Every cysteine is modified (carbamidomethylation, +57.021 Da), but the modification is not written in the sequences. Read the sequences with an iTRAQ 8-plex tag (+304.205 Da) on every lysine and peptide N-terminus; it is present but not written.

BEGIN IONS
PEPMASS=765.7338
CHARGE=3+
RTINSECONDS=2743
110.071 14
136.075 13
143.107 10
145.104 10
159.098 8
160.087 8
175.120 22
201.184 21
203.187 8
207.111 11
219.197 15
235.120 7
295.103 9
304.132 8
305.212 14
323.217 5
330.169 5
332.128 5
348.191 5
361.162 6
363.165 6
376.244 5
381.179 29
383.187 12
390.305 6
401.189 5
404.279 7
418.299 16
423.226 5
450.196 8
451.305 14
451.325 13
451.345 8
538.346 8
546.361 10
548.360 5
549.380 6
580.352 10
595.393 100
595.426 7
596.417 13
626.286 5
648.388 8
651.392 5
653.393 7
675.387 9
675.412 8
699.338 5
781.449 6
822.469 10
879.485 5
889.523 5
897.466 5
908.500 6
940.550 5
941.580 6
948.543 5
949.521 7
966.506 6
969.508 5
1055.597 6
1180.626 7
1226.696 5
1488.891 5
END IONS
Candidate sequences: {"LQEFGSMTQMQDPPLLR": "99%"}
Modified residues: only the fixed ones | Formula: C93[13C]7H163N26[15N]O30S2 | Calculated monoisotopic mass: 2294.1706 Da | Matched intensity: 34% | Backbone bonds with an ion: 9 of 16 | Neutral mass: 2294.180 Da
Peak labels:
- 175.120: y1+
- 595.393: y5+
- 969.508: y8+
- 418.299: b1+
- 546.361: b2+
- 675.387: b3+
- 822.469: b4+
- 879.485: b5+
- 966.506: b6+
- 1180.626: y10-H2O+
- 390.305: a1+
- 423.226: internal-DPPL
- 305.212: cleaved tag

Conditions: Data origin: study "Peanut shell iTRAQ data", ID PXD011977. Species: Arachis hypogaea. The sample was digested using trypsin. Measurements were performed with TripleTOF 5600 as the instrument.